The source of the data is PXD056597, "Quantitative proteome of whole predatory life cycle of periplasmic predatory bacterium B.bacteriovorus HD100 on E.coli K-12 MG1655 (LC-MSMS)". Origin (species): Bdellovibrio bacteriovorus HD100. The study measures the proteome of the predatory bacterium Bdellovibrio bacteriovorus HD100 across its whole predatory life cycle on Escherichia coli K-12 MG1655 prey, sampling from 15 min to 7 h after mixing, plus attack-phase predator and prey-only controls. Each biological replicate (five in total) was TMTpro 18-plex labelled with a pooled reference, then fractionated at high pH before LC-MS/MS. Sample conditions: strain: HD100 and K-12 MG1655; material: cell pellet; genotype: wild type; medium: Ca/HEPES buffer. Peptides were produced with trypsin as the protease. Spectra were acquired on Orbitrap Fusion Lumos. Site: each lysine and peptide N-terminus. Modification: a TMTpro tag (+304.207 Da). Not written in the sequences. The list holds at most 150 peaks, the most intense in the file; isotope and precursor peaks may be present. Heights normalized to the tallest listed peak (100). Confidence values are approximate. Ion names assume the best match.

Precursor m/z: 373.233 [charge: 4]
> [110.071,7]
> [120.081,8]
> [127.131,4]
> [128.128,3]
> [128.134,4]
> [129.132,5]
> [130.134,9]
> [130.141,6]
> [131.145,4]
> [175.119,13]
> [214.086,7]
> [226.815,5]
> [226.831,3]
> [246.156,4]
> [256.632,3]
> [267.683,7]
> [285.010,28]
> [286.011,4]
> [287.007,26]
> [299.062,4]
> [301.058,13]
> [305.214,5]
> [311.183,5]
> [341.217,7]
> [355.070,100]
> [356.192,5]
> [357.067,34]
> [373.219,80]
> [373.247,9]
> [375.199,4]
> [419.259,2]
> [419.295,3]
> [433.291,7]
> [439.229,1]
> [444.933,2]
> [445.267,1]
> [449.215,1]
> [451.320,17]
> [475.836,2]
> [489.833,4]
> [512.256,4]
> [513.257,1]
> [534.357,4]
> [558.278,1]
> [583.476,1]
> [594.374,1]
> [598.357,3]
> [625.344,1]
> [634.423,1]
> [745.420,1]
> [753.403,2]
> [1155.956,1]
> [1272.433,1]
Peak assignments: 175.119 -> y(1) +R, 246.156 -> y(2) +A, 375.199 -> y(3) +E, 512.256 -> y(4) +H, 256.632 -> y(4)^2, 625.344 -> y(5) +L, 753.403 -> y(7) +GA, 433.291 -> b(3)^2 +KGA, 489.833 -> b(4)^2 +L, 110.071 -> Imm-H, 305.214 -> cleaved tag, 127.131 -> reporter ion, 128.128 -> reporter ion, 128.134 -> reporter ion, 129.132 -> reporter ion, 130.134 -> reporter ion, 130.141 -> reporter ion, 131.145 -> reporter ion, 513.257 -> y(4)+i
Possible peptides: {"KGALHEAR": 0.90}
Mods: only the fixed ones
Calculated mass: 1488.9022 Da
Matched intensity: 19%
Bond coverage: 6 of 7
Protein: Putative response regulator (Bd1634, Q6MMJ4)
Taxon: Bdellovibrio bacteriovorus
Order not shown by the fragments: G2-A3